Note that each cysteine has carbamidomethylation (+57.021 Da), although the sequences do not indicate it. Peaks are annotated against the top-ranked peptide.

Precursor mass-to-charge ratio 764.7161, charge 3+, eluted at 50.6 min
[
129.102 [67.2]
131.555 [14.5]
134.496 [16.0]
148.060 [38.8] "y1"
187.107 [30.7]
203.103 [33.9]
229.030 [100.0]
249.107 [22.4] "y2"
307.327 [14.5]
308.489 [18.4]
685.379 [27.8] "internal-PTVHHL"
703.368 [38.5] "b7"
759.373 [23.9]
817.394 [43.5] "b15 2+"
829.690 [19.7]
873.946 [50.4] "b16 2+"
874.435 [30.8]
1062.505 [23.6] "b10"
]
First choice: KTESSGIETEPTVHHLPLSTE - strong, 90%
Chemical formula: C98H158N26O37 | Matched intensity: 40% | Backbone bonds with an ion: 6 of 20 | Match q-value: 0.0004 | Taxon: Homo sapiens | Neutral mass: 2291.126 Da | Order taken from the database: K1-I7, E8-E10, P11-H15, P17-S19

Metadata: The sample comes from Homo sapiens. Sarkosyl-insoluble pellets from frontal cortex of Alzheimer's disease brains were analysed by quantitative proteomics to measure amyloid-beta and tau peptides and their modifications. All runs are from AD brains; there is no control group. Digestion: Lys-N. The instrument was Orbitrap Eclipse, and the fragmentation method was HCD.